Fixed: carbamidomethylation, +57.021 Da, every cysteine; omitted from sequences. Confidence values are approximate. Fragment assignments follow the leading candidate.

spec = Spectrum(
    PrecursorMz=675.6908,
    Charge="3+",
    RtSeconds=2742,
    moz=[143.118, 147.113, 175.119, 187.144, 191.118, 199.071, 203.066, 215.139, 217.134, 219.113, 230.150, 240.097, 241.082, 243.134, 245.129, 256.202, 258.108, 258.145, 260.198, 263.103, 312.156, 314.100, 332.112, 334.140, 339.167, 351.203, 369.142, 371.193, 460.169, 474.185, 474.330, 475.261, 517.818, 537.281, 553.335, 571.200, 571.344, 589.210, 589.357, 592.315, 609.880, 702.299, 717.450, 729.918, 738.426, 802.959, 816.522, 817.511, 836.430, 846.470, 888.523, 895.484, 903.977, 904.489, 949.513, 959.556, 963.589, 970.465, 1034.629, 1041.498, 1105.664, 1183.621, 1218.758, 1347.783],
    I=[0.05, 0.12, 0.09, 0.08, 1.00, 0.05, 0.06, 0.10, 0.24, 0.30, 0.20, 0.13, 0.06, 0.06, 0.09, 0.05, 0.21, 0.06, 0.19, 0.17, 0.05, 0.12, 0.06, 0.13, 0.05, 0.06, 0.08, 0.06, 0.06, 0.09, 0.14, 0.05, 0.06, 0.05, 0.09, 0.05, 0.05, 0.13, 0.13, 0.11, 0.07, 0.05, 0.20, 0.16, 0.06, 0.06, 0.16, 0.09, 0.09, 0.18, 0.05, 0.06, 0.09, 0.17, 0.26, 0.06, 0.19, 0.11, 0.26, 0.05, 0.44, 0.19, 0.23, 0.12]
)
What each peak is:
147.113	y_1 +K
260.198	y_2 +L
187.144	y_3^2 +I
474.330	y_4 +T
589.357	y_5 +D
717.450	y_6 +K
816.522	y_7 +V
963.589	y_8 +F
1034.629	y_9 +A
517.818	y_9^2
1105.664	y_10 +A
553.335	y_10^2
1218.758	y_11 +I
609.880	y_11^2
1347.783	y_12 +E
738.426	y_13^2 +Q
802.959	y_14^2 +E
846.470	y_15^2 +S
903.977	y_16^2 +D
219.113	b_2 +AF
334.140	b_3 +D
571.344	y_5-H2O
729.918	y_13-NH3^2
191.118	a_2
203.066	int(DS)
215.139	int(TI)
240.097	int(EQ-H2O)
243.134	int(EI)
258.108	int(EQ)
263.103	int(FD)
314.100	int(DSE-H2O)
332.112	int(DSE)
371.193	int(QEI)
460.169	int(DSEQ)
474.185	int(SEQE)
Candidates, best first: {"AFDSEQEIAAFVKDTILK": "near certain, 99%"}
Modifications: none
Precursor error: +1.9 ppm
Intensity explained: 67%
Cleavages seen: 16 of 17
Precursor neutral mass: 2024.051 Da
Stretches of unproven order: A1-F2

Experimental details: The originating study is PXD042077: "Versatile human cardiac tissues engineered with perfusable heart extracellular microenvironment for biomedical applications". Organism: Sus scrofa domesticus. The sample: material: decellularized heart extracellular matrix hydrogel. Proteolysis: trypsin. The spectra come from Q Exactive HF, and fragmentation was by HCD.